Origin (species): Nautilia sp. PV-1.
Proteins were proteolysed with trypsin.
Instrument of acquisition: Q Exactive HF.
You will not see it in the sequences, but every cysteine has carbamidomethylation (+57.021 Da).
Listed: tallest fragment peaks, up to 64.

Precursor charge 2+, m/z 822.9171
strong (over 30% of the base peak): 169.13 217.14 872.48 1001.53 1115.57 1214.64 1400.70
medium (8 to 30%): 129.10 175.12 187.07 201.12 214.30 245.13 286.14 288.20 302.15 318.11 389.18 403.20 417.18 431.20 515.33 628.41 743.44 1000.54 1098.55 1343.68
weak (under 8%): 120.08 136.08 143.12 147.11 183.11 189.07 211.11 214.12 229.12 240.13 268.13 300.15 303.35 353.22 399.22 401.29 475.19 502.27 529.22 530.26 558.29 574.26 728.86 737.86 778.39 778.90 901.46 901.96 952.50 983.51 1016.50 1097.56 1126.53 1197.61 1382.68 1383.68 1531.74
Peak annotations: 1115.57 y9; 1400.70 y12; 217.14 a2; 1214.64 y10; 872.48 y7; 1001.53 y8; 318.11 internal-MGE; 245.13 b2; 628.41 y5; 743.44 y6; 302.15 b3; 431.20 b4; 417.18 internal-MGEV; 288.20 y2; 515.33 y4; 1098.55 y9-17; 175.12 y1; 286.14 internal-GEV; 187.07 internal-GE; 403.20 a4; 1343.68 y11; 201.12 internal-EV-28; 1531.74 y13; 502.27 a5; 401.29 y3; 1383.68 y12-17; 189.07 internal-MG; 211.11 internal-EV-18; 1097.56 y9-18; 1197.61 y10-17; 268.13 internal-GEV-18; 214.12 internal-VN; 530.26 b5; 229.12 internal-EV; 983.51 y8-18; 558.29 y9^2+; 1382.68 y12-18
Match: IMGEVNEEDLNILR, 99%
PTMs: none | Molecular formula: C69H117N19O25S | Precursor error: +0.5 ppm | Matched intensity: 79% | From protein: GMP synthase [glutamine-hydrolyzing] (guaA, B9L9S5) | Precursor neutral mass: 1643.820 Da | Residues the ladder does not order: none